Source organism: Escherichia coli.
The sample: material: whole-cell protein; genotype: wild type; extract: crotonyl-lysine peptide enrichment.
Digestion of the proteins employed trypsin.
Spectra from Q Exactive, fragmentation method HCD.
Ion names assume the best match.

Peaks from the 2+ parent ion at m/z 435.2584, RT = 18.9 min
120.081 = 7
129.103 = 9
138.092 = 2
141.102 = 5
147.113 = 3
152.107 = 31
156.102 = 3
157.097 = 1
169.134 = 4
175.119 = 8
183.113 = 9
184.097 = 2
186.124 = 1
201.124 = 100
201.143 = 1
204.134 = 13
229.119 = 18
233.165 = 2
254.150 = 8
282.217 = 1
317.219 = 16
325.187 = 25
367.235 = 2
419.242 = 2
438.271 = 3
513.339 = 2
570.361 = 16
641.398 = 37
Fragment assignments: y1 = 147.113; y2 = 204.134; y3 = 317.219; y4 = 513.339; y5 = 570.361; y6 = 641.398; b2 = 229.119; y1-H2O = 129.103; y2-H2O = 186.124; a2 = 201.124; int GK[Crotonyl] = 254.150; int AGK[Crotonyl] = 325.187; int GK[Crotonyl]L = 367.235; int LAGK[Crotonyl] = 438.271
Putative peptide: DLAGK[Crotonyl]LGK (0.99)
PTMs: crotonylation on K5
Monoisotopic mass: 868.5018 Da
Precursor mass error: +0.5 ppm
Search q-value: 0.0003
Protein's organism: Escherichia coli
Neutral mass: 868.502 Da
Order taken from the database: D1-L2